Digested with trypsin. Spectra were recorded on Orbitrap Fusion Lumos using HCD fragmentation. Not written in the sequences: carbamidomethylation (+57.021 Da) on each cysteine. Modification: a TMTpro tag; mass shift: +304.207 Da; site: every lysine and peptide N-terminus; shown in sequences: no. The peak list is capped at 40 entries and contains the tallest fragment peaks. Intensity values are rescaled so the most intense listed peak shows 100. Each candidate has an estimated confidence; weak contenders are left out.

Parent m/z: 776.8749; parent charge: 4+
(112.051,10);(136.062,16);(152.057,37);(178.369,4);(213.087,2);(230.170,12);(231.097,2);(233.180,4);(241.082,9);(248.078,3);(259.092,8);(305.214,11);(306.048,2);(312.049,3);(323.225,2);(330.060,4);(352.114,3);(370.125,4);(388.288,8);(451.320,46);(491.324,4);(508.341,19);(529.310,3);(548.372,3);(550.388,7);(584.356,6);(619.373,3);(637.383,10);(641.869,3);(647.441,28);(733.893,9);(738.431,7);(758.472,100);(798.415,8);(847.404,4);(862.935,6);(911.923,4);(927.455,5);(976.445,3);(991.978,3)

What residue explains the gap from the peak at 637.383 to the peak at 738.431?
They sit 101.048 apart, and that matches threonine (T) (residue mass 101.048).

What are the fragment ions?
{"451.320": "y1 +K", "508.341": "y2 +G", "637.383": "y3 +E", "738.431": "y4 +T", "491.324": "b3++ +KML", "584.356": "b5++ +GE", "641.869": "b6++ +D", "847.404": "b9++ +S[+79.9663]DE", "911.923": "b10++ +E", "976.445": "b11++ +E", "619.373": "y3-H2O", "733.893": "b8-H3PO4++", "798.415": "b9-H3PO4++", "862.935": "b10-H3PO4++", "927.455": "b11-H3PO4++", "991.978": "b12-H3PO4++", "305.214": "tag ion"}

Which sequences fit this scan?
KMLGEDS[+79.9663]DEEEEANTTEGK (confident)

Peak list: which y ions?
y1, y2, y3 and y4.

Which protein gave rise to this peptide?
Solute carrier family 4 (anion exchanger), member 1, adaptor protein (Slc4a1ap, E9PX68), residues 252 to 270.